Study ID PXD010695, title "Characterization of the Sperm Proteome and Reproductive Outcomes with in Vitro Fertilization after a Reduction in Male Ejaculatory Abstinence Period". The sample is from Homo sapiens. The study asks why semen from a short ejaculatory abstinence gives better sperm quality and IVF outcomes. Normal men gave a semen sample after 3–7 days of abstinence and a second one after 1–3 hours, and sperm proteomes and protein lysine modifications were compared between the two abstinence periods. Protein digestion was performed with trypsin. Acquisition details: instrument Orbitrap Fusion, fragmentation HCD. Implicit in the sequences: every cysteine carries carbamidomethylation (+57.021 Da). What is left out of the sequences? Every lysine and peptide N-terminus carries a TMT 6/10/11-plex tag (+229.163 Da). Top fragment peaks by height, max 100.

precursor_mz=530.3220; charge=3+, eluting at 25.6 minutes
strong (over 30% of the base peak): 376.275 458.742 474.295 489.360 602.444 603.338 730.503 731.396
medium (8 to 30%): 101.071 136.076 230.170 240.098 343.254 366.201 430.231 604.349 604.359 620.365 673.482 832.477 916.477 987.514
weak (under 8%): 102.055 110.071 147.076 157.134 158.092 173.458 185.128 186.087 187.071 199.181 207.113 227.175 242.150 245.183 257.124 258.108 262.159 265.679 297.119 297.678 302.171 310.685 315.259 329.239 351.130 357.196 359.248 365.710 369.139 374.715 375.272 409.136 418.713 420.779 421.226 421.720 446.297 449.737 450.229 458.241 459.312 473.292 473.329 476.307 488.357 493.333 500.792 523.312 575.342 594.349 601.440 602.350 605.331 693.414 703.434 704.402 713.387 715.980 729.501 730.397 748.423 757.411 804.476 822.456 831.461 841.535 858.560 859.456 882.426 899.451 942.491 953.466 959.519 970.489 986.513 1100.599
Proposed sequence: LMEQQGALLK 0.99
Molecular formula: C65[13C]8H127N15[15N]2O19S
Monoisotopic mass: 1587.9424 Da
Mass error: +1.1 ppm
Cleavages seen: 9 of 9
From protein: Outer dense fiber protein 2 (ODF2, Q5BJF6)
Protein positions: 286-295
Order not fixed by the main ion series: none
Peak assignments: {"y(1)": 376.275, "y(2)": 489.360, "y(2)^2+": 245.183, "y(3)": 602.444, "y(4)": 673.482, "y(5)": 730.503, "y(6)": 858.560, "b(1)": 343.254, "b(2)": 474.295, "b(3)": 603.338, "b(4)": 731.396, "b(5)": 859.456, "b(6)": 916.477, "b(7)": 987.514, "b(8)": 1100.599, "y(1)-NH3": 359.248, "y(6)-NH3": 841.535, "b(4)-H2O": 713.387, "b(6)-NH3": 899.451, "b(7)-NH3": 970.489, "a(1)": 315.259, "a(2)": 446.297, "a(3)": 575.342, "a(5)": 831.461, "a(7)": 959.519, "int AL-CO": 157.134, "int QG-CO": 158.092, "int AL": 185.128, "int QG": 186.087, "int LL-CO": 199.181, "int LL": 227.175, "int EQ-H2O": 240.098, "int GAL": 242.150, "int QQ": 257.124, "int EQ": 258.108, "immonium Q": 101.071, "immonium E": 102.055, "intact tag": 230.170}
Probably co-isolated: VFQVEYAM(+15.99)K (3+), giving b(2) 476.307, y(2) 523.312, y(3) 594.349, b(4) 703.434, y(4) 757.411, b(5) 832.477